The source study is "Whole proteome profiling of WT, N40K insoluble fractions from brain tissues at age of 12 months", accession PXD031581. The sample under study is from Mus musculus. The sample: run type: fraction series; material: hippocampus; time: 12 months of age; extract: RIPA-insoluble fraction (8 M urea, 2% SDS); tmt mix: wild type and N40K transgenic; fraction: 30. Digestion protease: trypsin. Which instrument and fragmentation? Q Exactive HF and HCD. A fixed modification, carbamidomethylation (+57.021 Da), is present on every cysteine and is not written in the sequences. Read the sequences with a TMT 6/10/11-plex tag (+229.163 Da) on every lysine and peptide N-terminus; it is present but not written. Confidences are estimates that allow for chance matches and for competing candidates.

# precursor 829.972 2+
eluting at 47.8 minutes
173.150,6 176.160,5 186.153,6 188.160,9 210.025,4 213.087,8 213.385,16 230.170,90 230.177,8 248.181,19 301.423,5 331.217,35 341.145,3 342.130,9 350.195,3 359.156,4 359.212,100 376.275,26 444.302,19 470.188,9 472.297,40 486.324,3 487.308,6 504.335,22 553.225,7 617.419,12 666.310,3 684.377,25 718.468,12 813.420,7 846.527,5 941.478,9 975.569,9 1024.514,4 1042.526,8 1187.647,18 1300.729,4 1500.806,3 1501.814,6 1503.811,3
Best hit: ELPDEQTLQK
Estimated probability: 0.99
Elemental formula: C67[13C]8H125N15[15N]2O24 | Calculated monoisotopic mass: 1657.9292 Da | Species: Mus musculus | Order taken from the database: P3-D4
Explained peaks: b1 = 359.212 | cleaved tag = 230.170 | b2 = 472.297 | a1 = 331.217 | y1 = 376.275 | b4 = 684.377 | y2 = 504.335 | a2 = 444.302 | y8 = 1187.647 | y3 = 617.419 | y4 = 718.468 | int. PDE = 342.130 | int. PDEQ = 470.188 | b6 = 941.478 | y6 = 975.569 | int. PD = 213.087 | b7 = 1042.526 | b5 = 813.420 | y2-NH3 = 487.308 | y5 = 846.527 | y9 = 1300.729 | int. EQT = 359.156 | b7-H2O = 1024.514 | int. EQT-H2O = 341.145 | y2-H2O = 486.324